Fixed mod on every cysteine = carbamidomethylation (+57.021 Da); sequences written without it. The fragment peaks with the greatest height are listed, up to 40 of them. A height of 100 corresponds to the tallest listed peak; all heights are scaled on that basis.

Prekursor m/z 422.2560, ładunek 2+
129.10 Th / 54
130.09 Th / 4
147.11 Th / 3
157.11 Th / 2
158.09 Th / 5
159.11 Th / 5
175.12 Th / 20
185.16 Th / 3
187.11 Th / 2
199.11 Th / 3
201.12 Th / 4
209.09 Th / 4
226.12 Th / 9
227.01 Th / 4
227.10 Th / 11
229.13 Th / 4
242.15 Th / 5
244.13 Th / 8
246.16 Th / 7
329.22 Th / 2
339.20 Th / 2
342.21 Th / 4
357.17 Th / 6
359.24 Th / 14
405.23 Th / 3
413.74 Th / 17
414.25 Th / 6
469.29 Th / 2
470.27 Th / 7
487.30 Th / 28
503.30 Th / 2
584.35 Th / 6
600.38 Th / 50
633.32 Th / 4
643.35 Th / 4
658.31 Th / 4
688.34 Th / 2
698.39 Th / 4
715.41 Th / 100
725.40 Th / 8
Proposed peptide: KDIQLAR
Certainty: 99%
Mods: none | Formula: C36H66N12O11 | Monoisotopic mass: 842.4974 Da | Precursor mass error: +0.1 ppm | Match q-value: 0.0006 | Neutral mass: 842.497 Da | Peptide ends: one end was not made by the enzyme | Residues whose order the peaks leave open: none
Peak identities: y(1)-H2O+ 157.11; y(1)-NH3+ 158.09; y(1)+ 175.12; b(2)-H2O+ 226.12; b(2)-NH3+ 227.10; y(2)-NH3+ 229.13; int(IQ) 242.15; b(2)+ 244.13; y(2)+ 246.16; a(3)+ 329.22; b(3)-H2O+ 339.20; y(3)-NH3+ 342.21; y(3)+ 359.24; p-NH3++ 413.74; y(4)-H2O+ 469.29; y(4)-NH3+ 470.27; y(4)+ 487.30; y(5)+ 600.38; y(6)-NH3+ 698.39; y(6)+ 715.41

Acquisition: The sample was prepared from Homo sapiens. The sample: treatment: bait: KAT6A-P300 fusion. Proteolytic enzyme: trypsin. The instrument was Orbitrap Exploris 480, and the fragmentation method was HCD.